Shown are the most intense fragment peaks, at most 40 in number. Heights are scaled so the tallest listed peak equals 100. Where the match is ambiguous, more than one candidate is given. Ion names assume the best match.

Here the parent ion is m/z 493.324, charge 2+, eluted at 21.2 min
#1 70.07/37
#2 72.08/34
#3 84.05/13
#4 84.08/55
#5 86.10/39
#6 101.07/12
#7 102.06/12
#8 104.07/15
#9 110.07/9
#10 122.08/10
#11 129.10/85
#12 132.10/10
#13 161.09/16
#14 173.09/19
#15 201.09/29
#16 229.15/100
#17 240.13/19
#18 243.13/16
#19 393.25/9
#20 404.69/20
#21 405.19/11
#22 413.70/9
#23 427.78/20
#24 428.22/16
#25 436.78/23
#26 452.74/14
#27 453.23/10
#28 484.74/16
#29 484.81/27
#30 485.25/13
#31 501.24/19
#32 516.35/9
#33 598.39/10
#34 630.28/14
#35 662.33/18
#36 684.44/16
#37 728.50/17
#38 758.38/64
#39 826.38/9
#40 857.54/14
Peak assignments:
y1 +L 132.10
y4 +KKQ 516.35
y6 +LV 728.50
y7 +E 857.54
b5 598.39
b7^2 +KQ 427.78
y2-NH3 243.13
b2-H2O 240.13
precursor-NH3^2 484.81
immonium V 72.08
immonium E-H2O 84.05
immonium K-NH3 84.08
immonium L/I 86.10
immonium Q 101.07
immonium E 102.06
Potential peptides:
* KELVKKQL (prob. 0.99)
Backbone bonds with an ion: 5 of 7 | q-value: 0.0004 | Source protein: Ribosomal RNA processing protein 36 homolog (RRP36, Q96EU6) | Location: 149-156 | Order taken from the database: L3-V4, K6-Q7

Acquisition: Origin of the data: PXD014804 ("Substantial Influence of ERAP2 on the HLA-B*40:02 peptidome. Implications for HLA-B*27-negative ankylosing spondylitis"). The sample material stems from Homo sapiens. Protease: none. Spectra were recorded on Q Exactive using HCD fragmentation.